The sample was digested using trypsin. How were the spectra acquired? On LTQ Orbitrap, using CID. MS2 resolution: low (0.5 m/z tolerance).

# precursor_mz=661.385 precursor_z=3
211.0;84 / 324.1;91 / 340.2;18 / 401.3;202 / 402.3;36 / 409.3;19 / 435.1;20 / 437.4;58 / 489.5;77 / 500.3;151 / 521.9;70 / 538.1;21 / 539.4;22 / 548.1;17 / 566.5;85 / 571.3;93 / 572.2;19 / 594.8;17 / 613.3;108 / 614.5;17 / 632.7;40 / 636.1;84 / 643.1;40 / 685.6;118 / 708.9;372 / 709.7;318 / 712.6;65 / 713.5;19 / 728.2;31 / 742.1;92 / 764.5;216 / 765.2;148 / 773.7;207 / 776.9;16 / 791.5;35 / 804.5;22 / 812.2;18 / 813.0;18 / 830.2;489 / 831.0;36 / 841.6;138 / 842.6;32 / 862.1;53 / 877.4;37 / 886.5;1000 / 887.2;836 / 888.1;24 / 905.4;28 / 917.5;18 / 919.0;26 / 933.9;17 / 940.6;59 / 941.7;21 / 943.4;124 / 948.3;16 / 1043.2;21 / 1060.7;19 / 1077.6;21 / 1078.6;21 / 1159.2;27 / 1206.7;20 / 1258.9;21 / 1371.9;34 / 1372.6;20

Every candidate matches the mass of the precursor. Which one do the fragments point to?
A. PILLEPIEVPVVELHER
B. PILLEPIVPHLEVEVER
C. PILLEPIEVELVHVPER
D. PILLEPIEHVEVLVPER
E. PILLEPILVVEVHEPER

Choose D, PILLEPIEHVEVLVPER.

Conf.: almost certain
Interpreted peaks: 211.0: b2, 324.1: b3, 401.3: y3, 402.3: y3 13C, 437.4: b4, 500.3: y4, 521.9: b9^2+, 539.4: y9^2+, 566.5: b5, 571.3: b10^2+, 613.3: y5, 614.5: y5 13C, 636.1: b11^2+, 685.6: b12^2+, 708.9: y12^2+, 712.6: y6, 713.5: y6 13C, 742.1: b13^2+, 764.5: y13-H2O^2+, 773.7: y13^2+, 791.5: b14^2+, 830.2: y14^2+, 841.6: y7, 842.6: y7 13C, 886.5: y15^2+, 940.6: y8, 941.7: y8 13C, 943.4: y16^2+, 1077.6: y9, 1206.7: y10